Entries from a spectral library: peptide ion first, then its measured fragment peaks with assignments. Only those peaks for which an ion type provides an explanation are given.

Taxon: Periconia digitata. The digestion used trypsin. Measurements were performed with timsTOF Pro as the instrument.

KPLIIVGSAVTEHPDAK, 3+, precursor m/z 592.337
x=321.225 y=4 = b3-H2O
x=324.224 y=14 = b6-NH3^2
x=395.758 y=6 = b8-H2O^2
x=430.224 y=22 = y4
x=448.723 y=6 = y8^2
x=452.316 y=14 = b4
x=481.298 y=4 = b10-NH3^2
x=527.757 y=5 = y10^2
x=565.407 y=23 = b5
x=567.280 y=9 = y5
x=664.468 y=8 = b6
x=696.323 y=21 = y6
x=721.491 y=15 = b7
x=779.427 y=5 = b15^2
x=790.511 y=6 = b8-H2O
x=797.372 y=85 = y7
x=808.525 y=20 = b8
x=823.966 y=15 = y16^2
x=851.562 y=6 = a9
x=861.545 y=5 = b9-H2O
x=862.550 y=14 = b9-NH3
x=879.564 y=49 = b9
x=896.442 y=26 = y8
x=967.482 y=12 = y9
x=978.626 y=10 = b10
x=1054.511 y=10 = y10
x=1111.531 y=16 = y11
x=1323.693 y=12 = y13
x=1327.756 y=5 = b13-H2O
x=1345.754 y=14 = b13
x=1436.764 y=14 = y14
x=1539.824 y=7 = b15-H2O
x=1774.997 y=100 = p
P(correct): 99%

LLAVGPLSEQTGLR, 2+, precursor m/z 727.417
x=227.176 y=3 = b2
x=280.197 y=2 = b3-H2O
x=298.208 y=8 = b3
x=369.283 y=6 = a4
x=397.276 y=9 = b4
x=454.295 y=5 = b5
x=500.767 y=4 = y9^2
x=520.776 y=1 = y10-NH3^2
x=574.326 y=3 = y5
x=578.813 y=3 = y11^2
x=670.880 y=3 = y13^2
x=703.375 y=7 = y6
x=773.383 y=3 = y7-NH3
x=790.402 y=20 = y7
x=903.478 y=3 = y8
x=1000.533 y=45 = y9
x=1057.555 y=100 = y10
x=1156.624 y=16 = y11
x=1227.661 y=42 = y12
x=1279.726 y=2 = b13
x=1340.726 y=1 = y13
x=1453.827 y=69 = p
P(correct): 99%